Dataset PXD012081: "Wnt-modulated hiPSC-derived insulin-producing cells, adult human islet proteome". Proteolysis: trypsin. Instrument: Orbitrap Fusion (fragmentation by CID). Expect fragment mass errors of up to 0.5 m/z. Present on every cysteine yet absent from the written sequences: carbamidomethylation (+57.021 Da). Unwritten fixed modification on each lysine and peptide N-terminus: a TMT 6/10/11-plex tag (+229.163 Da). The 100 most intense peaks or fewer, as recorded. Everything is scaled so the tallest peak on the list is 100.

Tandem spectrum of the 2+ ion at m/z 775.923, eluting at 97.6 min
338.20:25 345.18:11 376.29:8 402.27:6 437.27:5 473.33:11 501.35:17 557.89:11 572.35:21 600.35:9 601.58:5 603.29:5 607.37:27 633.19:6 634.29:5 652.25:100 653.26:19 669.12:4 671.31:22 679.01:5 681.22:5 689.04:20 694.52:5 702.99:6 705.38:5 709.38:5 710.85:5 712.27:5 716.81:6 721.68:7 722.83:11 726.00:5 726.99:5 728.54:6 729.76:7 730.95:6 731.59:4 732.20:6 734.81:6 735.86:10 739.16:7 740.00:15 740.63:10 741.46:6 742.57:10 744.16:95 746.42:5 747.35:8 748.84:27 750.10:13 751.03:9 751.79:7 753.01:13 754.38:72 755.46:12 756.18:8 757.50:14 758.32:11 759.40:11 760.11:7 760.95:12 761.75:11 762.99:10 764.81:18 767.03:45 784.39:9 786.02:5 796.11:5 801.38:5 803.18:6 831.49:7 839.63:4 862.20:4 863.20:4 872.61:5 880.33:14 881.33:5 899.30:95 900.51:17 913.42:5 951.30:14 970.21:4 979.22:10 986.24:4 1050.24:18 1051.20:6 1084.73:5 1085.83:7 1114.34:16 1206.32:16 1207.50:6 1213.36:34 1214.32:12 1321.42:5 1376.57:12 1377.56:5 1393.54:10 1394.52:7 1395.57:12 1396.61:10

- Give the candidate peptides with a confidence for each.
  DGVAVLDAGSYVR - very strong, 98%

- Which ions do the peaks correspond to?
  437.27 y3, 652.25 y6, 880.33 y8, 979.22 y9, 1050.24 y10, 1206.32 y12, 345.18 b1, 501.35 b3, 572.35 b4, 671.31 b5, 784.39 b6, 899.30 b7, 1114.34 b10, 1376.57 b12, 750.10 y7-NH3, 862.20 y8-H2O, 863.20 y8-NH3, 473.33 a3, 1051.20 y10 iso1, 1207.50 y12 iso1, 1377.56 b12 iso1

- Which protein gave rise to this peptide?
  WAP, Kazal, immunoglobulin, Kunitz and NTR domain-containing protein 1 (WFIKKN1, Q96NZ8), residues 509 to 521.

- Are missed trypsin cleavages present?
  No missed cleavages.

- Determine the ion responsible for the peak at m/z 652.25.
  The identity of the m/z 652.25 peak is y6: the last 6 residues (AGSYVR), charge 1+.

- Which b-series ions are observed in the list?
  b1, b3, b4, b5, b6, b7, b10 and b12.